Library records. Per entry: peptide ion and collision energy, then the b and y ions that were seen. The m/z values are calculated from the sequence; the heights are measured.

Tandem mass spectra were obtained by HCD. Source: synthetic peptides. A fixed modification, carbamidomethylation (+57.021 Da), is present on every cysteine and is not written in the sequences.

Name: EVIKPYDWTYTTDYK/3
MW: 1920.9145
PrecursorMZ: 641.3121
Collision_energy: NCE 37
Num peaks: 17
147.113 270 y(1)+
229.118 250 b(2)+
310.176 999 y(2)+
342.202 60 b(3)+
425.203 220 y(3)+
470.297 20 b(4)+
526.251 300 y(4)+
627.298 500 y(5)+
726.820 10 y(11)++
730.413 10 b(6)+
790.362 420 y(6)+
845.440 80 b(7)+
891.409 180 y(7)+
1031.520 20 b(8)+
1077.489 20 y(8)+
1192.516 30 y(9)+
1452.632 20 y(11)+

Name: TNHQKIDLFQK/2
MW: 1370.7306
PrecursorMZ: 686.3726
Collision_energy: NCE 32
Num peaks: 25
147.113 733 y(1)+
216.098 155 b(2)+
275.171 488 y(2)+
353.157 910 b(3)+
419.214 67 b(7)++
422.240 466 y(3)+
475.756 89 b(8)++
481.215 577 b(4)+
510.298 44 y(8)++
535.324 644 y(4)+
549.291 155 b(9)++
578.827 999 y(9)++
609.310 178 b(5)+
613.320 133 b(10)++
635.849 178 y(10)++
650.351 377 y(5)+
722.394 133 b(6)+
763.435 377 y(6)+
837.421 355 b(7)+
891.530 599 y(7)+
950.505 244 b(8)+
1019.588 422 y(8)+
1097.574 355 b(9)+
1156.647 155 y(9)+
1225.632 111 b(10)+

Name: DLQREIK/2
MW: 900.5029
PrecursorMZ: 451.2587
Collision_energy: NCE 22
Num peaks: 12
147.113 290 y(1)+
229.118 80 b(2)+
260.197 639 y(2)+
321.664 60 b(5)++
337.203 60 y(5)++
378.206 20 b(6)++
393.745 619 y(6)++
513.278 30 b(4)+
545.341 60 y(4)+
642.321 999 b(5)+
673.399 170 y(5)+
755.405 549 b(6)+